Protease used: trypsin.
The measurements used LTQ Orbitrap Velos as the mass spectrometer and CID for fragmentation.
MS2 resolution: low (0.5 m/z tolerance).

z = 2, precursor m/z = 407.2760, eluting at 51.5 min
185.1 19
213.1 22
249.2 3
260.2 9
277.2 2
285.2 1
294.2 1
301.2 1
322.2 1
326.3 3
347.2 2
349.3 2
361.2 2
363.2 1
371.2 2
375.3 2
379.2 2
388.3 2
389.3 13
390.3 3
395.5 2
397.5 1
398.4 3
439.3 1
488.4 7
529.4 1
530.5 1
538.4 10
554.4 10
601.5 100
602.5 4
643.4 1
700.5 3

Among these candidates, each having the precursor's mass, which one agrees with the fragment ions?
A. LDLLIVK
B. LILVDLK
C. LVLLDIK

C, i.e. LVLLDIK.

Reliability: secure, 99%
Annotated peaks: a2 = 185.1, b2 = 213.1, y2 = 260.2, b3 = 326.3, precursor-H2O^2+ = 398.4, y4 = 488.4, b5 = 554.4, y5 = 601.5, y5 isotope = 602.5, y6 = 700.5